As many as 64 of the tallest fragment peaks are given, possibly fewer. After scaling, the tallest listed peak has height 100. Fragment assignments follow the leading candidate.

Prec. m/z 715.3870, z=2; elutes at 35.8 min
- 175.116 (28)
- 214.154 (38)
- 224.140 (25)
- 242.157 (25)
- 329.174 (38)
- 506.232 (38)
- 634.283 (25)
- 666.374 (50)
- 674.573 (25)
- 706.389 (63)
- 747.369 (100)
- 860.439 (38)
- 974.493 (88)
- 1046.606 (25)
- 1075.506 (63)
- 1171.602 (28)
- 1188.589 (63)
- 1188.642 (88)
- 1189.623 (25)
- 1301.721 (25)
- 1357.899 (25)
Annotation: y6 at 747.369 | y8 at 974.493 | y10 at 1188.642 | p-H2O²⁺ at 706.389 | b6-NH3 at 666.374 | y4 at 506.232 | a2 at 214.154 | y7 at 860.439 | y1 at 175.116 | y10-NH3 at 1171.602 | b2-H2O at 224.140 | y5 at 634.283 | y11 at 1301.721
Interpretation: QILTNIIQSEDR
How sure: 99%
Modifications: none
Elemental formula: C60H104N18O22
Calculated monoisotopic mass: 1428.7573 Da
Share of listed intensity explained: 69%
Bonds covered: 8 of 11
Taxon: Escherichia coli
Observed mass: 1428.759 Da
Stretches of unproven order: L3-T4, S9-D11

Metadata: The sample was digested using trypsin. Source instrument: TripleTOF 5600.